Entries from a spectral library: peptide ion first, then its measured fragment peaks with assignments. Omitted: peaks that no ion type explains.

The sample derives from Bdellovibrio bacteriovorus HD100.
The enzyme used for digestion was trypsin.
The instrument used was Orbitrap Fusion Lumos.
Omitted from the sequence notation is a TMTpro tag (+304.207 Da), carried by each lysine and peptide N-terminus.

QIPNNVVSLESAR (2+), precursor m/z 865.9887
305.214 8 intact tag
333.187 13 y3
405.277 12 a1
425.214 6 internal PNNV
433.272 86 b1
462.232 4 y4
518.361 16 a2
546.356 55 b2
662.346 7 y6
761.416 6 y7
856.979 10 parent-H2O 2+
857.472 17 parent-NH3 2+
860.479 4 y8
871.493 11 b5
970.560 7 b6
1069.634 8 b7
1071.534 5 y10-NH3
1168.595 5 y11-NH3
1185.619 100 y11
1298.704 29 y12
Confidence: very high

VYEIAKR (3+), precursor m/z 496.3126
305.216 15 intact tag
376.288 16 a1
387.763 8 y4-NH3 2+
396.275 64 y4 2+
404.284 54 b1
542.326 14 y6 2+
567.346 38 b2
590.394 21 y2-NH3
696.389 100 b3
774.515 6 y4-NH3
791.546 6 y4
809.470 23 b4
880.509 16 b5
920.584 9 y5
1066.620 9 y6-NH3
1083.645 38 y6
Confidence: very high

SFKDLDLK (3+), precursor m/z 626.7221
305.214 34 intact tag
392.245 21 b1
451.319 83 y1
486.313 8 b3 2+
539.313 14 b2
543.824 66 b4 2+
564.403 100 y2
600.366 16 b5 2+
657.880 91 b6 2+
679.428 29 y3
743.960 13 y7 2+
792.514 52 y4
907.544 20 y5
1086.641 13 b4
1314.759 16 b6
Confidence: very high